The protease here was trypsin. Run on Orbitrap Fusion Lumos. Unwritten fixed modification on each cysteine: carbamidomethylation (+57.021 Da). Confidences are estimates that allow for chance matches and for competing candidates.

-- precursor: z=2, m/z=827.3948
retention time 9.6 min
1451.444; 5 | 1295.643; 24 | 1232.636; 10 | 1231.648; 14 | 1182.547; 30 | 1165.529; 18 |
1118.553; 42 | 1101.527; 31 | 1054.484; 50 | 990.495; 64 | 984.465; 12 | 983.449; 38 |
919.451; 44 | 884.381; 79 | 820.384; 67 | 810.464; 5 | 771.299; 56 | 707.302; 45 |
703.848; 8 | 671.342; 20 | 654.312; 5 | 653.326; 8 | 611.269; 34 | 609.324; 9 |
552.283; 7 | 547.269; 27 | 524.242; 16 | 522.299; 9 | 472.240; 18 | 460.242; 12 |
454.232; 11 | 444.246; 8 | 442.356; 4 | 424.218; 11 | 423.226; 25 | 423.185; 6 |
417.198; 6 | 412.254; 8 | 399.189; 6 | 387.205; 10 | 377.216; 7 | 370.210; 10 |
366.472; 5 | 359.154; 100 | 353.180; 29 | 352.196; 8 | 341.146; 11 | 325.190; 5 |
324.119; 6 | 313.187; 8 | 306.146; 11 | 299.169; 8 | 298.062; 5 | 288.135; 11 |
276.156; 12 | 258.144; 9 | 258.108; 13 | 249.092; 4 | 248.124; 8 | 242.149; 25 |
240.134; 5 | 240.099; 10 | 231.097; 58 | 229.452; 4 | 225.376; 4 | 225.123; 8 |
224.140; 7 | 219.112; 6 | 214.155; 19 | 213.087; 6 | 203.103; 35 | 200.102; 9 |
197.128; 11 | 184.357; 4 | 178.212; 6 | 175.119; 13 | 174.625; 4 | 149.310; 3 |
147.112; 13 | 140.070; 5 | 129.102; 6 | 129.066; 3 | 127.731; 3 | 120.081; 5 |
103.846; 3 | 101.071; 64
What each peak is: {"y_1": 147.112, "y_2": 276.156, "y_3": 423.185, "y_4": 524.242, "y_5": 611.269, "y_6": 771.299, "y_7": 884.381, "y_8": 983.449, "y_9": 1054.484, "y_10": 1182.547, "y_11": 1295.643, "b_2": 231.097, "b_3": 359.154, "b_4": 472.240, "b_6": 671.342, "y_1-H2O": 129.102, "y_2-H2O": 258.144, "y_4-CH4SO": 460.242, "y_5-CH4SO": 547.269, "y_6-CH4SO": 707.302, "y_7-CH4SO": 820.384, "y_8-CH4SO": 919.451, "y_9-CH4SO": 990.495, "y_10-CH4SO": 1118.553, "y_10-NH3": 1165.529, "b_2-H2O": 213.087, "b_3-H2O": 341.146, "b_4-H2O": 454.232, "b_6-H2O": 653.326, "b_6-NH3": 654.312, "a_2": 203.103, "a_4": 444.246, "int. QA": 200.102, "int. QL-CO": 214.155, "int. EQ-H2O": 240.099, "int. QL": 242.149, "int. TM[Oxidation]": 249.092, "int. EQ": 258.108, "int. QAV": 299.169, "int. LQA": 313.187, "int. QLQ": 370.210, "int. LQAV": 412.254, "immonium Q": 101.071}
Matches:
1) TEQLQAVLCSTM[Oxidation]EK, probability 99%
Modifications: oxidation on M12; Formula: C67H116N18O26S2; Precursor error: +0.1 ppm; Share of listed intensity explained: 76%; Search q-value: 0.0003